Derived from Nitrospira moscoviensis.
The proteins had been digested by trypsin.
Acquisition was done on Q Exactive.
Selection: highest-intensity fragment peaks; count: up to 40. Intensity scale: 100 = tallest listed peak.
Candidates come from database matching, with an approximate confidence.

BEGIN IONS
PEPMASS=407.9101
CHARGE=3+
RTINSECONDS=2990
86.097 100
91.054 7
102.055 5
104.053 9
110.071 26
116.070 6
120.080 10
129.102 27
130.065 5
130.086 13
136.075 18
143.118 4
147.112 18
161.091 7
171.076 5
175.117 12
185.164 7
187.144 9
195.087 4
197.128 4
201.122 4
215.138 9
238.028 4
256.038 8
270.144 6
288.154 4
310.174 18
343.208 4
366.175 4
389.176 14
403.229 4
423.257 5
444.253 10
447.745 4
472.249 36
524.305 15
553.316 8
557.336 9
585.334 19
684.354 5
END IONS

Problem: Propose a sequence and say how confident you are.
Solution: RVSELLTLYK, probability 0.99

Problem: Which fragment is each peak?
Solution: L/I immonium at 86.097; E immonium at 102.055; b2-NH3(2+) at 120.080; y1-H2O at 129.102; y1-NH3 at 130.086; Y immonium at 136.075; y1 at 147.112; int(LT-CO) at 187.144; int(LT-H2O) at 197.128; int(LT) at 215.138; y2 at 310.174; b3 at 343.208; y3 at 423.257; a4 at 444.253; b4 at 472.249; y4 at 524.305; a5 at 557.336; b5 at 585.334

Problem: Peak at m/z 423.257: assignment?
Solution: At m/z 423.257 the ion is y3, which denotes the last 3 residues (LYK), charge 1+.